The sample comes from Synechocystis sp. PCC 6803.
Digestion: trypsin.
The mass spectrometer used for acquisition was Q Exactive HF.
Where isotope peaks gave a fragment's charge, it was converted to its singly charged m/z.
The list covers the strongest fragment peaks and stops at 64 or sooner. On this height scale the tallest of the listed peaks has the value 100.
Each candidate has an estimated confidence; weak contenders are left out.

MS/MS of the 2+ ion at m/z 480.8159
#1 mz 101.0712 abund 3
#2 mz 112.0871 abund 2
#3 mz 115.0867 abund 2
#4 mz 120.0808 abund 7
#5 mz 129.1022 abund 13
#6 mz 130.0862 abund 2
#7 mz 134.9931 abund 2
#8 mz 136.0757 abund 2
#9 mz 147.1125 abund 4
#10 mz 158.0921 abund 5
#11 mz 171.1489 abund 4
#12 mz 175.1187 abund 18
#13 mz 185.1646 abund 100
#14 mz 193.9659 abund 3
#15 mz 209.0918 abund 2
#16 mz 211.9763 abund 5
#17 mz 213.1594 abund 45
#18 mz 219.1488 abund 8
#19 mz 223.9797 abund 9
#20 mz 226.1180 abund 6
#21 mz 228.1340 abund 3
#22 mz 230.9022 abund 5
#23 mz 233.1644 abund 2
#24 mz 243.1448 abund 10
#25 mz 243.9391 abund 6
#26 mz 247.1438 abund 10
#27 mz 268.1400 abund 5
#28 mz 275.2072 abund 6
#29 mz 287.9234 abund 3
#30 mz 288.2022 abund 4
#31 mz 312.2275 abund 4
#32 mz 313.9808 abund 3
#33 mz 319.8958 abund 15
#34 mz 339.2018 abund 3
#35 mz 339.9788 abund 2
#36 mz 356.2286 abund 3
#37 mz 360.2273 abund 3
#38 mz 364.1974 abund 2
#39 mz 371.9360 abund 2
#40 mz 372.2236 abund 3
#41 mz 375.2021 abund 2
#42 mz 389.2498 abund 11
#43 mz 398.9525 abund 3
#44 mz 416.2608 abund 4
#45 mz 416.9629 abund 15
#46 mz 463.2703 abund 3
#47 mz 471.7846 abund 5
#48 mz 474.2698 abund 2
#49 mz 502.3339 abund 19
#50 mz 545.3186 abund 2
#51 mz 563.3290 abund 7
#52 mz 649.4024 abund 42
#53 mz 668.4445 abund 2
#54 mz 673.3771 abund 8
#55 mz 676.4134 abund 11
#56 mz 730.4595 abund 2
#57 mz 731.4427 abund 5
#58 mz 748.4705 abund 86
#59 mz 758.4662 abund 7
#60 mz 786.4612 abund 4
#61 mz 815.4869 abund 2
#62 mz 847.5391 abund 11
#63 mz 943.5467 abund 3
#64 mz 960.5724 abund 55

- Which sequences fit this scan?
  LVVFLNKK, 99%

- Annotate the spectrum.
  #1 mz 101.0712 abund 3 ?
#2 mz 112.0871 abund 2 ?
#3 mz 115.0867 abund 2 ?
#4 mz 120.0808 abund 7 F immonium
#5 mz 129.1022 abund 13 y1-H2O
#6 mz 130.0862 abund 2 y1-NH3
#7 mz 134.9931 abund 2 ?
#8 mz 136.0757 abund 2 ?
#9 mz 147.1125 abund 4 y1
#10 mz 158.0921 abund 5 ?
#11 mz 171.1489 abund 4 ?
#12 mz 175.1187 abund 18 ?
#13 mz 185.1646 abund 100 a2
#14 mz 193.9659 abund 3 ?
#15 mz 209.0918 abund 2 ?
#16 mz 211.9763 abund 5 ?
#17 mz 213.1594 abund 45 b2
#18 mz 219.1488 abund 8 internal VF-CO
#19 mz 223.9797 abund 9 ?
#20 mz 226.1180 abund 6 ?
#21 mz 228.1340 abund 3 internal LN
#22 mz 230.9022 abund 5 ?
#23 mz 233.1644 abund 2 ?
#24 mz 243.1448 abund 10 internal NK
#25 mz 243.9391 abund 6 ?
#26 mz 247.1438 abund 10 internal VF
#27 mz 268.1400 abund 5 ?
#28 mz 275.2072 abund 6 y2
#29 mz 287.9234 abund 3 ?
#30 mz 288.2022 abund 4 ?
#31 mz 312.2275 abund 4 b3
#32 mz 313.9808 abund 3 ?
#33 mz 319.8958 abund 15 ?
#34 mz 339.2018 abund 3 ?
#35 mz 339.9788 abund 2 ?
#36 mz 356.2286 abund 3 internal LNK
#37 mz 360.2273 abund 3 internal VFL
#38 mz 364.1974 abund 2 ?
#39 mz 371.9360 abund 2 ?
#40 mz 372.2236 abund 3 y3-NH3
#41 mz 375.2021 abund 2 internal FLN
#42 mz 389.2498 abund 11 y3
#43 mz 398.9525 abund 3 ?
#44 mz 416.2608 abund 4 ?
#45 mz 416.9629 abund 15 ?
#46 mz 463.2703 abund 3 ?
#47 mz 471.7846 abund 5 ?
#48 mz 474.2698 abund 2 internal VFLN
#49 mz 502.3339 abund 19 y4
#50 mz 545.3186 abund 2 ?
#51 mz 563.3290 abund 7 ?
#52 mz 649.4024 abund 42 y5
#53 mz 668.4445 abund 2 ?
#54 mz 673.3771 abund 8 ?
#55 mz 676.4134 abund 11 ?
#56 mz 730.4595 abund 2 ?
#57 mz 731.4427 abund 5 y6-NH3
#58 mz 748.4705 abund 86 y6
#59 mz 758.4662 abund 7 ?
#60 mz 786.4612 abund 4 ?
#61 mz 815.4869 abund 2 ?
#62 mz 847.5391 abund 11 y7
#63 mz 943.5467 abund 3 ?
#64 mz 960.5724 abund 55 ?